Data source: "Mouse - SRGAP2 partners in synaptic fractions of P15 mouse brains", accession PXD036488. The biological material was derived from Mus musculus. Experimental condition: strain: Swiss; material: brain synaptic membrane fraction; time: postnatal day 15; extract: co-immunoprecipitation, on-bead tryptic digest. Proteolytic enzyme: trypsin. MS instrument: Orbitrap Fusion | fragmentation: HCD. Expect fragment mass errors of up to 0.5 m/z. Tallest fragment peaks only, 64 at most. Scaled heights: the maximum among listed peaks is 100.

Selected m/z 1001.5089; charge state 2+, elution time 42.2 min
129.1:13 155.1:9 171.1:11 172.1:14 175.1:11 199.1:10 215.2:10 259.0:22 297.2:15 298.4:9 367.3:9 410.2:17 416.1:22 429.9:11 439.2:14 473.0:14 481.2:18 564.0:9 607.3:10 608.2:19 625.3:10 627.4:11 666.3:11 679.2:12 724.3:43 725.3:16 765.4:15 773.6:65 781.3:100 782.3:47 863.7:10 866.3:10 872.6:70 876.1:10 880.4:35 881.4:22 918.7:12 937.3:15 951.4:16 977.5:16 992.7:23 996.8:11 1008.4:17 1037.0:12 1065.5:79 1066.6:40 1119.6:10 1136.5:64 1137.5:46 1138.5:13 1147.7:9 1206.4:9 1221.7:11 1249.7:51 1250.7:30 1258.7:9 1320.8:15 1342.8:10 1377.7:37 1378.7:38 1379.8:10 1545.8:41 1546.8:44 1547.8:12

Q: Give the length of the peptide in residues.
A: 24 amino acid residues.

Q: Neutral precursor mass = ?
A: 2001.003 Da [(m/z − 1.00728) × 2].

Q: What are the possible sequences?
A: NGSPTPAGALAGGAVGPPGGPGSR (0.99)

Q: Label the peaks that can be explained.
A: b2-NH3 (155.1), b2 (172.1), y1 (175.1), b3 (259.0), y4 (416.1), b5-H2O (439.2), b7-H2O (607.3), b7-NH3 (608.2), b7 or y15 2+ (625.3), y7 (627.4), y8 (724.3), y19 2+ (773.6), y9 (781.3), y9 M+1 (782.3), b10 (866.3), y21 2+ (872.6), y10 (880.4), y10 M+1 (881.4), y11 (951.4), p-H2O 2+ (992.7), y12 (1008.4), y13 (1065.5), y13 M+1 (1066.6), y14-NH3 (1119.6), y14 (1136.5), y14 M+1 (1137.5), b15 (1221.7), y15 (1249.7), y15 M+1 (1250.7), y16 (1320.8), y17 (1377.7), y17 M+1 (1378.7), y19 (1545.8), y19 M+1 (1546.8)

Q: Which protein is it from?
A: Protein FAM117B (Fam117b, Q3U3E2), residues 8 to 31.

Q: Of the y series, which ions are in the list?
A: y1, y4, y7, y8, y9, y10, y11, y12, y13, y14, y15, y16, y17, y19 and y21.